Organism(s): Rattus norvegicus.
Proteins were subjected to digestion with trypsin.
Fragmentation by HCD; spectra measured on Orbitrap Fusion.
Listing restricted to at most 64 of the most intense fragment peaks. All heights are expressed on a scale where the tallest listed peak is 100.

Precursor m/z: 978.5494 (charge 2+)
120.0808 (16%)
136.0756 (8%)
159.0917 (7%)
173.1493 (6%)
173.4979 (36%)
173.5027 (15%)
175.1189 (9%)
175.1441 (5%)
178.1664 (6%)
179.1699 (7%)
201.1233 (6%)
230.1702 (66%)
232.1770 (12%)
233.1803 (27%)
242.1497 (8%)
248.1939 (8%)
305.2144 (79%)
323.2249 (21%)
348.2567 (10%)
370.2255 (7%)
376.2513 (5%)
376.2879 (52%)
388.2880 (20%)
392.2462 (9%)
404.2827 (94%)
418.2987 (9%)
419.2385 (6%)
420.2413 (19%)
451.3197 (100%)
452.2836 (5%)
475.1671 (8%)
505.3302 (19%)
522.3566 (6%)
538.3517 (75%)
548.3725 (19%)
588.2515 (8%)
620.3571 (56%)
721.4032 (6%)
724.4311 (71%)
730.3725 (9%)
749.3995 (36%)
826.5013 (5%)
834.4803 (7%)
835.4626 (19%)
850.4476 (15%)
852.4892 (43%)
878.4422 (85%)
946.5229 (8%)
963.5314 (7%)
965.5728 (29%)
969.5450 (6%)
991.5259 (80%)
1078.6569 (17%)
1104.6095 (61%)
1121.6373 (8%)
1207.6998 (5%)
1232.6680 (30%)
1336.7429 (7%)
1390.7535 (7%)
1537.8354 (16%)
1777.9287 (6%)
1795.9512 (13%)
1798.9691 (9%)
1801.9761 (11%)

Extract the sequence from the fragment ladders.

Precursor m/z 978.5494, charge 2+, neutral mass 1955.084 Da.

y series (read from the C-terminus; start 19.018, water plus a proton):
y1 451.3197: +432.3019 = K(+304.21)
y2 538.3517: +87.0320 = S
y3 724.4311: +186.0794 = W
y4 852.4892: +128.0581 = Q
y5 965.5728: +113.0836 = L/I
y6 1078.6569: +113.0841 = L/I
y7 1207.6998: +129.0429 = E
y8 1336.7429: +129.0431 = E
Taking the last y ion from MH+ leaves 619.35 = a gap (could be E + W, after taking off the terminal +304.21, in either order)

In the b series, reading runs from the N-terminus and begins at a proton (1.007):
b1 404.2827: +403.2754 = V with the terminal +304.21
b2 505.3302: +101.0475 = T
b3 620.3571: +115.0269 = D
b4 749.3995: +129.0424 = E
b5 878.4422: +129.0427 = E
b6 991.5259: +113.0837 = L/I
b7 1104.6095: +113.0836 = L/I
b8 1232.6680: +128.0585 = Q
MH+ less water exceeds the last b ion by 705.41, corresponding to a gap (residues unknown)

The peptide (tmtpro)-VTDEELLQWSK(tmtpro) is the match, with a theoretical mass of 1955.086 Da. The steps do not tell L from I, so the letters chosen there are not shown by the ladders.

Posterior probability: 99%
Fragment matches: 451.3197: y(1), 404.2827: b(1), 878.4422: b(5), 991.5259: b(6), 305.2144: whole tag, 538.3517: y(2), 724.4311: y(3), 1104.6095: b(7), 620.3571: b(3), 376.2879: a(1), 852.4892: y(4), 749.3995: b(4), 1232.6680: b(8), 965.5728: y(5), 505.3302: b(2), 835.4626: y(4)-NH3, 1078.6569: y(6), 850.4476: a(5), 475.1671: int. TDEE, 242.1497: int. LQ, 1336.7429: y(8), 963.5314: a(6), 159.0917: immonium W, 834.4803: y(4)-H2O, 721.4032: a(4), 969.5450: precursor-H2O 2+, 1207.6998: y(7)